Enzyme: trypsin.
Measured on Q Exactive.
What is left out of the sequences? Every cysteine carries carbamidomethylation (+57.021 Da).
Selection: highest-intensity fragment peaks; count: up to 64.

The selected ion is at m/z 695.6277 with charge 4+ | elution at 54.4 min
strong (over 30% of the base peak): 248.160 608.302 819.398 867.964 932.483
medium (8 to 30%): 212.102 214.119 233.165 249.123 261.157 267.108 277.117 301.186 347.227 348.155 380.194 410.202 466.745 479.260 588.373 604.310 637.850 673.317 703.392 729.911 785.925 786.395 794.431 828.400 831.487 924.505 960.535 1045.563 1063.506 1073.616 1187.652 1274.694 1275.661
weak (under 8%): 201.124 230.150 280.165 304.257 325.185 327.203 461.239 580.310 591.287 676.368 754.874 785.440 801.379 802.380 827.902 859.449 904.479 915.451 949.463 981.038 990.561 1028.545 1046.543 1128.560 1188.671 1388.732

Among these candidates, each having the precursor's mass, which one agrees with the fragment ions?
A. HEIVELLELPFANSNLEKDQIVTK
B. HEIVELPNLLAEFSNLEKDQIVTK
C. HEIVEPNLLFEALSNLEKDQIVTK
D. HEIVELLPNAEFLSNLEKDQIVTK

The answer is C. Matched ions (b and y): 15 for A, 19 for B, 23 for C and 16 for D.

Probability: 99%
Explained peaks:
819.398	b7
608.302	b5
867.964	y15^2+
932.483	b8
248.160	y2
729.911	y13^2+
794.431	y14^2+
479.260	b4
348.155	int FEA
212.102	int PN
1274.694	y11
277.117	int FE
466.745	b8^2+
960.535	y8
380.194	b3
924.505	y16^2+
267.108	b2
249.123	int FE-CO
347.227	y3
637.850	y11^2+
588.373	y5
233.165	int LF-CO
1045.563	b9
410.202	b7^2+
785.925	y14-NH3^2+
1073.616	y9
831.487	y7
703.392	y6
261.157	int LF
1187.652	y10
1028.545	b9-NH3
325.185	int PNL
580.310	a5
230.150	y2-H2O
461.239	int LFEA
802.380	b7-H2O M+1
201.124	int LS
859.449	y15-NH3^2+
801.379	b7-H2O
915.451	b8-NH3